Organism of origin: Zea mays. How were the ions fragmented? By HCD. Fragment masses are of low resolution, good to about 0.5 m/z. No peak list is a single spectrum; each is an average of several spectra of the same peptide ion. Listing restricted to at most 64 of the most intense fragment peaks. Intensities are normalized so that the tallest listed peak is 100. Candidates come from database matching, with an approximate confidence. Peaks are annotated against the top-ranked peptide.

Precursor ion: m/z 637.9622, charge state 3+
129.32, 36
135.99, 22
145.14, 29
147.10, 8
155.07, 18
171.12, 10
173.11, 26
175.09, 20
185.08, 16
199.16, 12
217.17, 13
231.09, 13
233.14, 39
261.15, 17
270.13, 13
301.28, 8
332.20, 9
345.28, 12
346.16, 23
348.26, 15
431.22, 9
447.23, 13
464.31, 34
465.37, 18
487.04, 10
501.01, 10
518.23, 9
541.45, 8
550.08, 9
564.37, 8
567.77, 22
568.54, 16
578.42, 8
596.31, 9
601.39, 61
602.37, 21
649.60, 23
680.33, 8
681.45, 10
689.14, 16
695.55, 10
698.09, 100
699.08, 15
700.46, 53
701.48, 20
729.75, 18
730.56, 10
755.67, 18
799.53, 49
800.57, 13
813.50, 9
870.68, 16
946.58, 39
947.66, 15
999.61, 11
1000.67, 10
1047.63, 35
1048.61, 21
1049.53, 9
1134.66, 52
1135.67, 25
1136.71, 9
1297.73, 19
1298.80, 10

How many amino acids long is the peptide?
The peptide is 17 residues long.

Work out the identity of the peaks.
y1 +R 175.09 | y4 +STT 464.31 | y5 +H 601.39 | y5 2+ 301.28 | y6 +V 700.46 | y7 +V 799.53 | y8 +F 946.58 | y9 +T 1047.63 | y10 +S 1134.66 | y10 2+ 567.77 | y11 +Y 1297.73 | y11 2+ 649.60 | y12 2+ +P 698.09 | y13 2+ +D 755.67 | y15 2+ +DD 870.68 | b2 +AT 173.11 | b5 +DDD 518.23 | b2-H2O 155.07 | b3-H2O 270.13 | a2 145.14 | y5 M+1 602.37 | y6 M+1 701.48 | y7 M+1 800.57 | y8 M+1 947.66 | y9 M+1 1048.61 | y10 M+1 1135.67 | y11 M+1 1298.80

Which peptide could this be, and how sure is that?
ATDDDPYSTFVVHSTTR (confidence 0.99)

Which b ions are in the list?
b2 and b5.

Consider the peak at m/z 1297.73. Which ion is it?
The identity of the m/z 1297.73 peak is y11: the last 11 residues (YSTFVVHSTTR), charge 1+.

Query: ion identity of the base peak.
The ion y12 2+ accounts for m/z 698.09: the last 12 residues (PYSTFVVHSTTR), charge 2+.